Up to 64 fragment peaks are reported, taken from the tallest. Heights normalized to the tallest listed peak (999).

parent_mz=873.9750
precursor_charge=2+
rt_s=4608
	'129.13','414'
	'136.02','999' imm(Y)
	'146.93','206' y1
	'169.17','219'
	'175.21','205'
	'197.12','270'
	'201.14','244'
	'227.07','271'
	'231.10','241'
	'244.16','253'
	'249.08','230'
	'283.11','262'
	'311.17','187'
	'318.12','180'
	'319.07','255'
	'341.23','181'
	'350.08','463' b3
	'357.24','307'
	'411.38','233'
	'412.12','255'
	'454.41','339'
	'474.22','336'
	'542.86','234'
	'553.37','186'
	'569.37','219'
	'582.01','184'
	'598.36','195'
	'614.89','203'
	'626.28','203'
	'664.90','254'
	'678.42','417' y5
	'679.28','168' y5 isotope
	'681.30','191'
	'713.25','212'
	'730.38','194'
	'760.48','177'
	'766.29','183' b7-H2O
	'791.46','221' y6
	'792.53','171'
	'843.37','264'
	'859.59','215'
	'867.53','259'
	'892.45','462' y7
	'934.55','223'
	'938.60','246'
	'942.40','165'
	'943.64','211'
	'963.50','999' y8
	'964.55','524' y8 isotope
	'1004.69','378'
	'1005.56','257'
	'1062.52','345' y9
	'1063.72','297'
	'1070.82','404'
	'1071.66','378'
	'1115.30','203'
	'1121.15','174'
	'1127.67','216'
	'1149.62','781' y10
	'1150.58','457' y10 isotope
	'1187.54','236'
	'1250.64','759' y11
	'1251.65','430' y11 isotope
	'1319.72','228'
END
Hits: {"ADYFTSVATIVYLRK": 0.99}
Mods: none; Chemical formula: C82H127N19O23; Calculated monoisotopic mass: 1745.9352 Da; Precursor error: +0.1 ppm; Bonds covered: 9 of 14; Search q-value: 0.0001

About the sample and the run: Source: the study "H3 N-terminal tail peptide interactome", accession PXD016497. The biological source of the sample is Xenopus laevis. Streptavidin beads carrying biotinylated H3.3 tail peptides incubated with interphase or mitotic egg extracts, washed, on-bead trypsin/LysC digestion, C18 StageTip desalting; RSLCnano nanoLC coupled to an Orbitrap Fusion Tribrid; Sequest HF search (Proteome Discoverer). Sample conditions: material: egg extract; extract: biotinylated H3.3 N-terminal tail peptide pull-down, streptavidin beads. Digest: trypsin. Fragmentation mode: HCD. Fragment masses are of low resolution, good to about 0.5 m/z.